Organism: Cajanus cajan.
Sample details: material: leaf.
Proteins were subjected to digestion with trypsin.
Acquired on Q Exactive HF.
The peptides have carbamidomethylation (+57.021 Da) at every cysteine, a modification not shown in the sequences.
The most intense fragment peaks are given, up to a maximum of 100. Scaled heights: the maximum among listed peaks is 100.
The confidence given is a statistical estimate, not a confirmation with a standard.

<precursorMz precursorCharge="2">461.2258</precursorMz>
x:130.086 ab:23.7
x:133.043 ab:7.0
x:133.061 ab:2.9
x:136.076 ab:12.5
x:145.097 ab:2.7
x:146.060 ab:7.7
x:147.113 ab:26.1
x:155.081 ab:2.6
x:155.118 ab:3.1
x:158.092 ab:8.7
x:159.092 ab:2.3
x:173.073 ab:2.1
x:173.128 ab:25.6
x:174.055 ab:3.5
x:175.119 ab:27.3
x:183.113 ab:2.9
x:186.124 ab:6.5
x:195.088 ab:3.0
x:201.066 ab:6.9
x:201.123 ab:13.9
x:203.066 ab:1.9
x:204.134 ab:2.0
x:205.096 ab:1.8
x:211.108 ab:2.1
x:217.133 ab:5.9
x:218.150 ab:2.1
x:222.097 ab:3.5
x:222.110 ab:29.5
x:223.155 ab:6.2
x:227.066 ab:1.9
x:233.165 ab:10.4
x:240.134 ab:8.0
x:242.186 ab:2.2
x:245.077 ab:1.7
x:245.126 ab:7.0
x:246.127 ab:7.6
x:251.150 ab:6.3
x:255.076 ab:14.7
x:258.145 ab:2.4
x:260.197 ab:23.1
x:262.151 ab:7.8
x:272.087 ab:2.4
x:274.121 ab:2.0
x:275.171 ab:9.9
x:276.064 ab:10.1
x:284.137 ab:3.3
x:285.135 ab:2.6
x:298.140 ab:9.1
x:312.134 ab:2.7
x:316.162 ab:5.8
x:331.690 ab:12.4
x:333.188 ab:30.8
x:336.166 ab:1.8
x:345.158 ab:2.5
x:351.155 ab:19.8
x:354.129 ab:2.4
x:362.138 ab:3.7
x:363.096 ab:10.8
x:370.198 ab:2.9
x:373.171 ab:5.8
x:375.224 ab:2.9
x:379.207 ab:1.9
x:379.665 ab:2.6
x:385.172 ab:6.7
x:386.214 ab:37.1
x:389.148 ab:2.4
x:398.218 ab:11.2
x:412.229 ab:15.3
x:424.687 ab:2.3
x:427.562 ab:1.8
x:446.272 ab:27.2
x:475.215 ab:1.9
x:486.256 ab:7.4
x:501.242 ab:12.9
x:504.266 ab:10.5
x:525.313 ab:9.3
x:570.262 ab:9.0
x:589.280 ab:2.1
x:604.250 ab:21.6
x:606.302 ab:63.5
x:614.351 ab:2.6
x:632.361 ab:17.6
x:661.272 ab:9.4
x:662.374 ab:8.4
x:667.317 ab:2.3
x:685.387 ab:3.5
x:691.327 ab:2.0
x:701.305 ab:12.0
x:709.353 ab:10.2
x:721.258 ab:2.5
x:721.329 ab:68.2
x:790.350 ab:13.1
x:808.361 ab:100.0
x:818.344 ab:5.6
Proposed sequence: LSDCIASR, 99%
PTMs: only the fixed ones | Elemental formula: C36H64N12O14S | Calculated monoisotopic mass: 920.4386 Da | Intensity explained: 46% | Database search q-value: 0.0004 | Measured neutral mass: 920.437 Da | Order taken from the database: none
Fragment annotation: 133.043 (immonium C(cam)), 158.092 (y1-NH3), 173.128 (a2), 175.119 (y1), 183.113 (b2-H2O), 201.123 (b2), 203.066 (int. SD), 245.126 (y2-NH3), 246.127 (int. CI-CO), 262.151 (y2), 274.121 (int. CI), 276.064 (int. DC), 298.140 (b3-H2O), 316.162 (y3-NH3), 333.188 (y3), 345.158 (int. CIA), 363.096 (int. SDC), 389.148 (int. DCI), 446.272 (y4), 589.280 (y5-NH3), 606.302 (y5), 721.329 (y6), 790.350 (y7-H2O), 808.361 (y7)